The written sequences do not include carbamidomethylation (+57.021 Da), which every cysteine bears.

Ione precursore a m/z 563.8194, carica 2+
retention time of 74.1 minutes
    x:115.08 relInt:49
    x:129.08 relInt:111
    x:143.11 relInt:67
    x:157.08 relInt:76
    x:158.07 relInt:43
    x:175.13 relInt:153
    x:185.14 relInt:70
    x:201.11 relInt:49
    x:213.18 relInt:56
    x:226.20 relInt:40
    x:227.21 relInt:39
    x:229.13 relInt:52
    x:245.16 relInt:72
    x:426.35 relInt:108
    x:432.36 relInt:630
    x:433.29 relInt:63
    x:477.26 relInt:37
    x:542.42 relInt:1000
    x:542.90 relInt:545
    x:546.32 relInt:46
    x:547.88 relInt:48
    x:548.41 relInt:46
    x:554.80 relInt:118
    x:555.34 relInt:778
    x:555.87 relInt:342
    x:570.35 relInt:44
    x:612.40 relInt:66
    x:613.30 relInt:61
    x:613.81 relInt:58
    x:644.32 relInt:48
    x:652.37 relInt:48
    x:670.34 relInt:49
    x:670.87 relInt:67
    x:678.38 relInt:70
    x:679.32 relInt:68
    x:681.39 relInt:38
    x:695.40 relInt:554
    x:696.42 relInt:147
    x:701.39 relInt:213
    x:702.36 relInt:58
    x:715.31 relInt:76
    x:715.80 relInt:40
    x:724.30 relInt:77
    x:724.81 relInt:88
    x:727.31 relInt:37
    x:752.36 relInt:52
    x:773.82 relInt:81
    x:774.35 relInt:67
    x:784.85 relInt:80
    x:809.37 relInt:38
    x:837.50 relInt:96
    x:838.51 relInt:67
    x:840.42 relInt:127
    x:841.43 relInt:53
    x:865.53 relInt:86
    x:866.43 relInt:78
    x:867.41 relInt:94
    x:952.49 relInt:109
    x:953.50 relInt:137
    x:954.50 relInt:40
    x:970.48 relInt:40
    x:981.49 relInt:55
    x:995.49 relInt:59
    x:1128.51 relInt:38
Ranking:
* [Carbamyl]-ILRGPDGLSR (0.70)
* other (0.30)
Ion assignments:
y(1)	175.13
y(4)	432.36
y(6)	644.32
y(7)	701.39
y(9)	970.48
b(3)	426.35
b(6)	695.40
b(7)	752.36
b(8)	865.53
b(9)	952.49
y(2)-17	245.16
y(8)-17	840.42
y(9)-17	953.50
b(6)-17	678.38
a(1)	129.08
a(8)	837.50
prec-18^2	554.80
y(4) isotope	433.29
b(6) isotope	696.42
y(7) isotope	702.36
y(8)-17 isotope	841.43
y(9)-17 isotope	954.50

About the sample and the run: The sample originates from Homo sapiens. For digestion, trypsin was used. MS/MS on Orbitrap Fusion Lumos, fragmentation by HCD. The fragment scans are low resolution (about ±0.5 m/z).